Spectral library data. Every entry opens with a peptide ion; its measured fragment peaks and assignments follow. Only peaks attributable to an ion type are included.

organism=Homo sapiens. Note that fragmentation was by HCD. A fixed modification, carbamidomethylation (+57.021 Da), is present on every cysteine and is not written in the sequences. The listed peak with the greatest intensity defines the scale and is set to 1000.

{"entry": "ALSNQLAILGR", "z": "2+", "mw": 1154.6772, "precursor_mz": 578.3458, "masses": [112.088, 157.134, 158.092, 175.119, 185.129, 201.124, 202.083, 215.114, 232.141, 243.109, 272.161, 312.132, 328.197, 330.141, 345.225, 368.195, 443.226, 458.309, 496.257, 497.237, 514.261, 529.346, 610.319, 642.430, 753.462, 770.484, 884.532, 954.542, 971.567], "heights": [18, 557, 71, 172, 265, 26, 89, 31, 290, 86, 22, 23, 40, 111, 412, 29, 29, 361, 26, 127, 34, 1000, 24, 742, 91, 221, 116, 74, 487], "assignment": ["R-NH3 immonium", "a2", "y1-NH3", "y1", "b2", "int LS", "int SN", "y2-NH3", "y2", "int NQ", "b3", "int SNQ-H2O", "y3-NH3", "int SNQ", "y3", "b4-H2O", "int LSNQ", "y4", "b5-H2O", "b5-NH3", "b5", "y5", "b6-NH3", "y6", "y7-NH3", "y7", "y8", "y9-NH3", "y9"]}
Match confidence: 99%